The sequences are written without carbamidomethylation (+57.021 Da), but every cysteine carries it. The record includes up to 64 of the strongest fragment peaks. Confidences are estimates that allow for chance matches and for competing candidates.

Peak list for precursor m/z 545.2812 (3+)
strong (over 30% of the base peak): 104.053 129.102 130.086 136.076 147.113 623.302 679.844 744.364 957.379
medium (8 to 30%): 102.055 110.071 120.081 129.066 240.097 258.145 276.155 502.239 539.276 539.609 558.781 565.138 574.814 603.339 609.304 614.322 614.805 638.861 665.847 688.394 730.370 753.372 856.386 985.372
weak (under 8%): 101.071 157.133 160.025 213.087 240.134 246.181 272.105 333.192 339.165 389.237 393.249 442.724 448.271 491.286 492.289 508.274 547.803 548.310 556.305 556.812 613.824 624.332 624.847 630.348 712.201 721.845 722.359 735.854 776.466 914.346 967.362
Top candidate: RENFERGNLELEK, high
Modifications: none
Formula: C69H112N22O24
Calculated mass: 1632.8220 Da
Error: -0.1 ppm
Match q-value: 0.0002
Neutral mass: 1632.822 Da
Fragment matches: 623.30 (b10^2+), 744.36 (b12^2+), 147.11 (y1), 129.10 (y1-H2O), 130.09 (y1-NH3), 679.84 (b11^2+), 558.78 (b9^2+), 102.06 (immonium E), 258.15 (y2-H2O), 665.85 (y11-H2O^2+), 539.61 (p-NH3^3+), 120.08 (immonium F), 276.16 (y2), 539.28 (p-H2O^3+), 502.24 (b8^2+), 735.85 (b12-NH3^2+), 389.24 (y3)

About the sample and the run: The origin of the sample is Homo sapiens. Digest: trypsin. The technique used to fragment the peptides was HCD.